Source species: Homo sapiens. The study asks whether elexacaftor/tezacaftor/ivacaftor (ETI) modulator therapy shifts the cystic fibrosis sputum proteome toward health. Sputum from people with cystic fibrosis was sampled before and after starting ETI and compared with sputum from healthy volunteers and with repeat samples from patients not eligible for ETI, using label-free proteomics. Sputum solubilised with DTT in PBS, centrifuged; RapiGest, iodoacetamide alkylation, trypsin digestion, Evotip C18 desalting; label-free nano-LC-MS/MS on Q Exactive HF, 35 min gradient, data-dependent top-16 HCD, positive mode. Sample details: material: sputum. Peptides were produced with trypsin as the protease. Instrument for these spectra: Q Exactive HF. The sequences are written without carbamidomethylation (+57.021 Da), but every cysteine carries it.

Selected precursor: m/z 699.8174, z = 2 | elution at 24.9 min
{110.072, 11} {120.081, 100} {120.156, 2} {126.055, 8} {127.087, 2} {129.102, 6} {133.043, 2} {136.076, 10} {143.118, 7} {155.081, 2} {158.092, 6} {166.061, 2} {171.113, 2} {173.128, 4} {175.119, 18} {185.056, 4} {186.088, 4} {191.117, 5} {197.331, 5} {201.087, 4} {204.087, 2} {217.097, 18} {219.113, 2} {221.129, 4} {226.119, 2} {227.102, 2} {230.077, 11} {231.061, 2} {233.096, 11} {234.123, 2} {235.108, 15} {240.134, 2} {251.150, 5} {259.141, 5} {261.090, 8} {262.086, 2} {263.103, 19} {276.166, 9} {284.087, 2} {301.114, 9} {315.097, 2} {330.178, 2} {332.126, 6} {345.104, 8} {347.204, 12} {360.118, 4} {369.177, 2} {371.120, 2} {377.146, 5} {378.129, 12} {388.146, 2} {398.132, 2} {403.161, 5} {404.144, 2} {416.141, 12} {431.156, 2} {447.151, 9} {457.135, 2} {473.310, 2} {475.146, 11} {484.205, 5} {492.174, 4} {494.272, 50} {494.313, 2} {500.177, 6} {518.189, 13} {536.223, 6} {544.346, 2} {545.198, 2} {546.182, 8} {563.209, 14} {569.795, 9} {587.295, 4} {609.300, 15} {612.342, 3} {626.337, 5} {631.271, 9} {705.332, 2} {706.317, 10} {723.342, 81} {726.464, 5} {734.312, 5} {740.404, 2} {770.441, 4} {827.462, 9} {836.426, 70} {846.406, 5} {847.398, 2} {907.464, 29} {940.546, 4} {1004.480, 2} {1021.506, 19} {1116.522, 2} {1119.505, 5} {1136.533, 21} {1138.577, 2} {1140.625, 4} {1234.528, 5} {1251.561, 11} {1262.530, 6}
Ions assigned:
y1: 175.119
y2: 276.166
y3: 347.204
y4: 494.272
y5: 609.300
y6: 723.342
y7: 836.426
y8: 907.464
y9: 1021.506
y10: 1136.533
y11: 1251.561
b2: 263.103
b3: 378.129
b4: 492.174
b5: 563.209
y1-NH3: 158.092
y2-NH3: 259.141
y3-NH3: 330.178
y6-H2O: 705.332
y6-NH3: 706.317
y9-NH3: 1004.480
y10-NH3: 1119.505
y11-NH3: 1234.528
b3-H2O: 360.118
b4-NH3: 475.146
b5-H2O: 545.198
b5-NH3: 546.182
a2: 235.108
int NA: 186.088
int FA-CO: 191.117
int FA: 219.113
int DN: 230.077
int DD: 231.061
int DNA: 301.114
int DDN: 345.104
int NDF: 377.146
int DDNA: 416.141
immonium F: 120.081
Leading candidate: FDDNAINDFATR 0.99
PTMs: none
Formula: C60H87N17O22
Calculated mass: 1397.6212 Da
Error: -0.7 ppm
Intensity explained: 69%
Organism: Homo sapiens
Neutral mass: 1397.620 Da
Stretches of unproven order: none